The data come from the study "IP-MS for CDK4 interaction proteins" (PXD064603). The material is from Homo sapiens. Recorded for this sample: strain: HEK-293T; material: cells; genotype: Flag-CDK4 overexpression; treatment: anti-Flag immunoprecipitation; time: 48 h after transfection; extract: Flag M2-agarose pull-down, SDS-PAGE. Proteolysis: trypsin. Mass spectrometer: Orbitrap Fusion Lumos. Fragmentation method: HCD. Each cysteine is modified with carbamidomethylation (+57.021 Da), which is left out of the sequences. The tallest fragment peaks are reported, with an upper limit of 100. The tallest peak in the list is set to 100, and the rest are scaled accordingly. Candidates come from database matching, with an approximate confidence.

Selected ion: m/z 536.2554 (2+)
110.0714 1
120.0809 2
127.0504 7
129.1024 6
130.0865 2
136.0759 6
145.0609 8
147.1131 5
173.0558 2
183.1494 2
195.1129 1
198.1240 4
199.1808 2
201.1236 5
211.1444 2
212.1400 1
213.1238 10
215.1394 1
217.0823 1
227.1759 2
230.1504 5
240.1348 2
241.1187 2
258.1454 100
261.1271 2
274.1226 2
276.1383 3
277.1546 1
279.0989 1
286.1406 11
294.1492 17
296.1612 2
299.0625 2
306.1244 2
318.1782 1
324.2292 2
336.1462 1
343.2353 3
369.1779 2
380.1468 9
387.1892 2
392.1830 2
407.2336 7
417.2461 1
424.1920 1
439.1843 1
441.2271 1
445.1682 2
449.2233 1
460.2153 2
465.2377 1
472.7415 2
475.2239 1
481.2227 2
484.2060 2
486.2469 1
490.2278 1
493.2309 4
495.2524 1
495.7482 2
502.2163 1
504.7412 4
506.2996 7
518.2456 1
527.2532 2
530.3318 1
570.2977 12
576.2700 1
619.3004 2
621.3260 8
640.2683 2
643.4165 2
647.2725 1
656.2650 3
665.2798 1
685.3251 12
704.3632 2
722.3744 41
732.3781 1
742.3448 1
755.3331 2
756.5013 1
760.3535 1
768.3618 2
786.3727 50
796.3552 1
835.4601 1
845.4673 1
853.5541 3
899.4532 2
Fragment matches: 147.11 y1; 294.15 y2; 407.23 y3; 570.30 y4; 685.33 y5; 786.37 y6; 899.45 y7; 173.06 b1; 286.14 b2; 387.19 b3; 502.22 b4; 665.28 b5; 129.10 y1-H2O; 130.09 y1-NH3; 230.15 y2-CH4SO; 276.14 y2-H2O; 343.24 y3-CH4SO; 506.30 y4-CH4SO; 621.33 y5-CH4SO; 722.37 y6-CH4SO; 768.36 y6-H2O; 835.46 y7-CH4SO; 441.23 y7-H2O++; 369.18 b3-H2O; 484.21 b4-H2O; 647.27 b5-H2O; 760.35 b6-H2O; 145.06 a1; 258.15 a2; 527.25 parent-H2O++; 215.14 internal-LT; 217.08 internal-TD; 261.13 internal-LM(+15.99); 277.15 internal-YL; 279.10 internal-DY; 380.15 internal-TDY; 392.18 internal-DYL; 424.19 internal-YLM(+15.99); 493.23 internal-LTDY; 136.08 immonium Y
Interpretation: (+43.01)-ELTDYLM(+15.99)K
Match probability: 0.90
Modified residues: carbamylation on the N-terminus and oxidation on M7
Chemical formula: C46H74N10O17S
Calculated mass: 1070.4954 Da
Mass error: +0.8 ppm